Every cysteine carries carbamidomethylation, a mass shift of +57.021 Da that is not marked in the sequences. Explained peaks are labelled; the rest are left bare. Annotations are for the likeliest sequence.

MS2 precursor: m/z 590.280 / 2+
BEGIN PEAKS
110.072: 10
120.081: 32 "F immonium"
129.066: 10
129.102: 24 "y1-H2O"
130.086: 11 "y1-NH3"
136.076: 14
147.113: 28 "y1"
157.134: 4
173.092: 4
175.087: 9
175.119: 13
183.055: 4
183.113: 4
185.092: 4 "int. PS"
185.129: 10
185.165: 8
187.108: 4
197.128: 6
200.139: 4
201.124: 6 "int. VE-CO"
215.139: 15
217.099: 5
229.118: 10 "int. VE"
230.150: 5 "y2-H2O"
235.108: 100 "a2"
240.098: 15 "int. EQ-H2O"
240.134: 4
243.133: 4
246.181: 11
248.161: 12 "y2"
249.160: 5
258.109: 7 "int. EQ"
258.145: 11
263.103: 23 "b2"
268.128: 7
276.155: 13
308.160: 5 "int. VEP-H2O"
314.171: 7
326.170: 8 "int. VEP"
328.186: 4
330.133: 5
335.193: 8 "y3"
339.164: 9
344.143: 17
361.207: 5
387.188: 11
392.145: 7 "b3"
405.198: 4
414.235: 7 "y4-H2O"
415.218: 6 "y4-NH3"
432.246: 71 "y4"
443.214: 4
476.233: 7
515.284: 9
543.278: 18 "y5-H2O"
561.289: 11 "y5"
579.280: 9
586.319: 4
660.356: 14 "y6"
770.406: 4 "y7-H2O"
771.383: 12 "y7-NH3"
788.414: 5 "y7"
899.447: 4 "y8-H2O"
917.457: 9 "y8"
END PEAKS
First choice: DFEQVEPSTK (99%)
Formula: C51H78N12O20
Calculated monoisotopic mass: 1178.5455 Da
Cleavages seen: 8 of 9
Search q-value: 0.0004
Residues whose order the peaks leave open: D1-F2

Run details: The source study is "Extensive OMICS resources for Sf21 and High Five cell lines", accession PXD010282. Species in the dataset: Spodoptera frugiperda and Trichoplusia ni. The sample: strain: Sf21; material: cells; extract: tryptic peptides, high pH reversed-phase prefractionated; method: MaxQuant Andromeda peak list, HCD FTMS. The proteins were cleaved with trypsin. The peak lists were processed by MaxQuant, which moves fragments of known charge to their 1+ m/z.